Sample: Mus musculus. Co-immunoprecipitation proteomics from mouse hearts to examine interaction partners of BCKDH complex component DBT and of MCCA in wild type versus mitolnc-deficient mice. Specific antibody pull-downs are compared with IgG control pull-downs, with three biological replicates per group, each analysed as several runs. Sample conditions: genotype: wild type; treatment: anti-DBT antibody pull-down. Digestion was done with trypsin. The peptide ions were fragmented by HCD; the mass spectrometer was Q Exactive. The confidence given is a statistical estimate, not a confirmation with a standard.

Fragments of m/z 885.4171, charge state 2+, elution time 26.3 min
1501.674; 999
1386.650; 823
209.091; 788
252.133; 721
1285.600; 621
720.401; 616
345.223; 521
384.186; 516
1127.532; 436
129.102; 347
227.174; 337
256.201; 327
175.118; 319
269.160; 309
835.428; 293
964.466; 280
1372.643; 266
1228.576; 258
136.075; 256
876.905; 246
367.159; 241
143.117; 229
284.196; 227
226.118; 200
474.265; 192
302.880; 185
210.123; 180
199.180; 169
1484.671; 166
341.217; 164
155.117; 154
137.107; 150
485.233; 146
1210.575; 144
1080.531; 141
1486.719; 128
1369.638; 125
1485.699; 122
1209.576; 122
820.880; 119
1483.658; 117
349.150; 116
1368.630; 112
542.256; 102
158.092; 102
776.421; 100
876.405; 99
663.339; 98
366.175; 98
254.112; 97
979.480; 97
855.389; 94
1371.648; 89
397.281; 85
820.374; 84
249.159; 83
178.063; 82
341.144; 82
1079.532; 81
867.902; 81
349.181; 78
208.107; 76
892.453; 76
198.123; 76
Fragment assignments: y1 (175.118), y3 (345.223), y4 (474.265), y6 (720.401), y7 (835.428), y8 (964.466), y9 (1127.532), y10 (1228.576), y11 (1285.600), y12 (1386.650), y13 (1501.674), b2 (269.160), b3 (384.186), b4 (485.233), b5 (542.256), y1-17 (158.092), y10-18 (1210.575), y12-18 (1368.630), y13-18 (1483.658), b2-17 (252.133), b3-18 (366.175), b3-17 (367.159), parent-18^2+ (876.405), parent-17^2+ (876.905), Y immonium (136.075), y12-18 iso1 (1369.638), y13-18 iso1 (1484.671)
Match: [Delta:H(2)C(2)]-NKDTGTYEDFVEGLR
Reliability: highly likely, 85%
Other contenders: anything else (less likely, 15%)
PTMs: an acetaldehyde adduct on the N-terminus
Monoisotopic mass: 1768.8268 Da
Precursor mass error: -4.0 ppm
Matched intensity: 60%
Bonds covered: 11 of 14
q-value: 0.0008
Protein's organism: Mus musculus
Neutral mass: 1768.820 Da